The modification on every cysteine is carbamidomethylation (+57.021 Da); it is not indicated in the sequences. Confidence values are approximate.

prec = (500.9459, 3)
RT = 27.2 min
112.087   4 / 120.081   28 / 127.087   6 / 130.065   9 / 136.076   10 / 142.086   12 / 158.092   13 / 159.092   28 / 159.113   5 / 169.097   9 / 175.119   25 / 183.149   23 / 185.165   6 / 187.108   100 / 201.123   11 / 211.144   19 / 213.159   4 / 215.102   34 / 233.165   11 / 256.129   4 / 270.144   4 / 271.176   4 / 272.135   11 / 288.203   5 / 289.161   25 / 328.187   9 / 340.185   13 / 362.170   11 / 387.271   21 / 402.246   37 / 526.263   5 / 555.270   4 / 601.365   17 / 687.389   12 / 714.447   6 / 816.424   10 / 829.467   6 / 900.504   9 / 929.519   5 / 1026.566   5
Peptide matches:
1. DVFIPLEWVIGGR (0.99)
Elemental formula: C72H109N17O18; Calculated mass: 1499.8136 Da; Bonds covered: 9 of 12; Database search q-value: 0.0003; Order not shown by the fragments: D1-V2, W8-V9
Marked peaks: 175.119 = y1+; 289.161 = y3+; 402.246 = y4+; 687.389 = y6+; 816.424 = y7+; 929.519 = y8+; 1026.566 = y9+; 215.102 = b2+; 362.170 = b3+; 158.092 = y1-NH3+; 272.135 = y3-NH3+; 187.108 = a2+; 183.149 = internal IP-CO; 185.165 = internal VI-CO; 211.144 = internal IP; 213.159 = internal VI; 340.185 = internal PLE; 526.263 = internal PLEW; 112.087 = imm R-NH3; 120.081 = imm F; 159.092 = imm W

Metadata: Digested with trypsin. The fragmentation method was HCD, and the measurements were made on Q Exactive.